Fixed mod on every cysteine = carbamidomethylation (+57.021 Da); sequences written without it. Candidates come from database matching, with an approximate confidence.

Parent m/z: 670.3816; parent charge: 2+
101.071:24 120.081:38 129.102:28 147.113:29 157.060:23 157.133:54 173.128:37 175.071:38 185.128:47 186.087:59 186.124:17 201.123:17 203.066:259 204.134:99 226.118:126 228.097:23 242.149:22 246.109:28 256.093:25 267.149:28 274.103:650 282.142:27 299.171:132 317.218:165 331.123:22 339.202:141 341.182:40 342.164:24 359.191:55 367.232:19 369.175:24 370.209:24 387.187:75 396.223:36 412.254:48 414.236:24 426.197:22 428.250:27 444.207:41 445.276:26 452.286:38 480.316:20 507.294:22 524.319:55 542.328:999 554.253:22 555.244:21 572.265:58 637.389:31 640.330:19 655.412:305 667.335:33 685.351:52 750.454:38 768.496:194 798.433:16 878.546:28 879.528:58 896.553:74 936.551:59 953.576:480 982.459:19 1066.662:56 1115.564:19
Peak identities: Imm-Q 101.071, y1-H2O 129.102, y1 147.113, AL-CO internal 157.133, a2 175.071, AL internal 185.128, GQ internal 186.087, y2-H2O 186.124, b2 203.066, y2 204.134, PQ internal 226.118, QI internal 242.149, a3 246.109, b3-H2O 256.093, b3 274.103, LGQ internal 299.171, y3 317.218, LPQ internal 339.202, a4 359.191, b4-H2O 369.175, ALGQ internal 370.209, b4 387.187, PQLG internal 396.223, LGQI internal 412.254, b5-H2O 426.197, y4-NH3 428.250, b5 444.207, y4 445.276, QILP internal 452.286, y5 542.328, b6-H2O 554.253, b6-NH3 555.244, b6 572.265, y6 655.412, b7-H2O 667.335, b7 685.351, y7 768.496, b8 798.433, y8-NH3 879.528, y8 896.553, y9-NH3 936.551, y9 953.576, y10 1066.662
Best candidate: SDALGQILPQLGK
Chance of being right: 0.99
Alternatives: nothing close
Calculated mass: 1338.7507 Da | Error: -1.5 ppm | Bond coverage: 11 of 12 | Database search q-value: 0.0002 | Precursor neutral mass: 1338.749 Da

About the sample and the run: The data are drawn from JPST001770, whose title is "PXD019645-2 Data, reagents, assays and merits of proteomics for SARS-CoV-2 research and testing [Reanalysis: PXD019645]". Proteins were subjected to digestion with trypsin. Tandem mass spectra were obtained on Orbitrap Fusion Lumos.